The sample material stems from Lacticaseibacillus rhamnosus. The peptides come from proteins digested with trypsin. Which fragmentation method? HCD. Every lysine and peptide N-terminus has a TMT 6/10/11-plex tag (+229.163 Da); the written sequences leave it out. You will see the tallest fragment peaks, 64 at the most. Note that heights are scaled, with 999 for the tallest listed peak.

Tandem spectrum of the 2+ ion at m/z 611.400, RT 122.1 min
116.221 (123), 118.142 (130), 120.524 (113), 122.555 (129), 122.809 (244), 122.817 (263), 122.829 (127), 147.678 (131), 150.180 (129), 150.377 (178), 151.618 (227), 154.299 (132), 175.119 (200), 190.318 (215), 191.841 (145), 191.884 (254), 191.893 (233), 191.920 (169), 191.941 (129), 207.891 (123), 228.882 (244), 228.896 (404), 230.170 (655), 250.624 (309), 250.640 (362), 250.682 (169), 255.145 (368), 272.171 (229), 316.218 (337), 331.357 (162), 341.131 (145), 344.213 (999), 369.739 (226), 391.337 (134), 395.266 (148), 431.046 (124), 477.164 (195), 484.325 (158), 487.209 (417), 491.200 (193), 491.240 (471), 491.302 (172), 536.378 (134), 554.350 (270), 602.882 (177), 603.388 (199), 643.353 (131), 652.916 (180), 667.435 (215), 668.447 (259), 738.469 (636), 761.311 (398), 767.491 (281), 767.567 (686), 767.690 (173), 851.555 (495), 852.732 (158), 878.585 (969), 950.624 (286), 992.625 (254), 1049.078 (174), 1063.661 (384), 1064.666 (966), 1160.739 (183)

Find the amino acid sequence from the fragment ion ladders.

The neutral mass is 1220.785 Da for the 2+ precursor at m/z 611.400.

From a start of water plus a proton (19.018), the y ions read from the C-terminal end:
y1 175.119: +156.101 = R
y2 272.171: +97.052 = P
y4 484.325: +212.154 = a mass that would fit L/I + V
y6 668.447: +184.122 = a mass that would fit A + L/I
y8 878.585: +210.138 = a mass that would fit L/I + P
Interval from the last y ion to the full peptide (MH+): 343.21 = N with the terminal +229.16

Starting from a proton (1.007), the b series reads from the N-terminus:
b1 344.213: +343.206 = N with the terminal +229.16
b3 554.350: +210.137 = a mass that would fit L/I + P
b4 667.435: +113.085 = L/I
b5 738.469: +71.034 = A
b6 851.555: +113.086 = L/I
b7 950.624: +99.069 = V
From the last b ion to the whole peptide (MH+ - H2O): 253.16 = a mass that would fit P + R

Result: N[210.137 Da]LALVPR, incomplete where a mass is shown. L is written for L/I.

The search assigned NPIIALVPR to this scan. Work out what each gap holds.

210.137 = PI (calculated 210.137)
The peptide's calculated mass is 1220.781 Da.

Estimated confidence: 0.99
Annotated peaks: {"y1": 175.119, "y2": 272.171, "y4": 484.325, "y6": 668.447, "y8": 878.585, "b1": 344.213, "b3": 554.350, "b4": 667.435, "b5": 738.469, "b6": 851.555, "b7": 950.624, "y2-NH3": 255.145, "a1": 316.218, "p-NH3++": 602.882, "internal PIIA": 395.266, "whole tag": 230.170, "p-NH3++ isotope": 603.388}